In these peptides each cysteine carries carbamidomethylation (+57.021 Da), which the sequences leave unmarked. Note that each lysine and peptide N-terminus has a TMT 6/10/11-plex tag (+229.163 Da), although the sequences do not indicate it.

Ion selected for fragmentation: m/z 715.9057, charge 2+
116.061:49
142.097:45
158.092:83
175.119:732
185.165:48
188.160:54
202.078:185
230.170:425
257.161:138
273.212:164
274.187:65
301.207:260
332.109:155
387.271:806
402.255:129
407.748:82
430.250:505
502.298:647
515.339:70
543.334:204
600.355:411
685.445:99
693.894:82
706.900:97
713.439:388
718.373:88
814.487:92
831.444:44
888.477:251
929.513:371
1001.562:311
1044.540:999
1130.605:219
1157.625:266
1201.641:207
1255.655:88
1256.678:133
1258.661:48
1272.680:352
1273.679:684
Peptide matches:
- AELGITDDLVR [very high]
Elemental formula: C59[13C]4H108N15[15N]O21
Theoretical neutral mass: 1429.7979 Da
Observed mass: 1429.797 Da
Peak annotations:
116.061:49 [n/a]
142.097:45 [n/a]
158.092:83 [y1-NH3]
175.119:732 [y1]
185.165:48 [n/a]
188.160:54 [n/a]
202.078:185 [n/a]
230.170:425 [tag ion]
257.161:138 [y2-NH3]
273.212:164 [a1]
274.187:65 [y2]
301.207:260 [b1]
332.109:155 [int TDD]
387.271:806 [y3]
402.255:129 [a2]
407.748:82 [n/a]
430.250:505 [b2]
502.298:647 [y4]
515.339:70 [a3]
543.334:204 [b3]
600.355:411 [b4]
685.445:99 [a5]
693.894:82 [n/a]
706.900:97 [prec-H2O²⁺]
713.439:388 [b5]
718.373:88 [y6]
814.487:92 [b6]
831.444:44 [n/a]
888.477:251 [y8]
929.513:371 [b7]
1001.562:311 [y9]
1044.540:999 [b8]
1130.605:219 [y10]
1157.625:266 [b9]
1201.641:207 [n/a]
1255.655:88 [n/a]
1256.678:133 [n/a]
1258.661:48 [n/a]
1272.680:352 [n/a]
1273.679:684 [n/a]

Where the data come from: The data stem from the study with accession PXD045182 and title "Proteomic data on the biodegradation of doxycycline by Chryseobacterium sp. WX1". Sample source (organism): Chryseobacterium sp. P567. Experimental condition: strain: WX1; material: cells; time: 24 h; medium: doxycycline degradation medium. Protein digestion was performed with trypsin. Instrument and fragmentation method: Orbitrap Exploris 480, HCD.